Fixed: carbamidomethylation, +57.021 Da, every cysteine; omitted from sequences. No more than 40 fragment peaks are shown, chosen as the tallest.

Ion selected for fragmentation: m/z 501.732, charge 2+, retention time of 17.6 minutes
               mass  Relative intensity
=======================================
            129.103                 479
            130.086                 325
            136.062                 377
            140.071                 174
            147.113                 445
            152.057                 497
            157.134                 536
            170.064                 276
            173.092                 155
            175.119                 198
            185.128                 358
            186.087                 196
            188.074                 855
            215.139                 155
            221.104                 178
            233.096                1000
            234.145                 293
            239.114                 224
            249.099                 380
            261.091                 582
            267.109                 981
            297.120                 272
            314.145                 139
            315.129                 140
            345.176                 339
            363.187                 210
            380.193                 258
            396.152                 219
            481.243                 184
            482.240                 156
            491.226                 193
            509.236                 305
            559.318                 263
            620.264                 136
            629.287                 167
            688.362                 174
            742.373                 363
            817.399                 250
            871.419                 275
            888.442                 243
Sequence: MELEHESK - confident, 99%
PTMs: none
Monoisotopic mass: 1001.4488 Da
Explained intensity: 42%
Species: Proteus mirabilis
Observed mass: 1001.449 Da
Residues the ladder does not order: E4-H5
Fragment annotation: {"y1-H2O": 129.10, "y1-NH3": 130.09, "y1": 147.11, "a2": 233.10, "y2": 234.15, "b2": 261.09, "y3-H2O": 345.18, "y3": 363.19, "LEH internal": 380.19, "EHE internal": 396.15, "y4-H2O": 482.24, "ELEH internal": 509.24, "y5": 629.29, "y6": 742.37, "y7": 871.42}

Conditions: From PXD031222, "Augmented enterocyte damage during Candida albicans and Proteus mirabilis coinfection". The study's record names Candida albicans and Proteus mirabilis HI4320. Recorded for this sample: strain: HI4320; medium: KBM cell culture medium; treatment: none (unconditioned medium); time: 5 h. Digestion of the proteins employed trypsin. The peptides were measured on Q Exactive HF.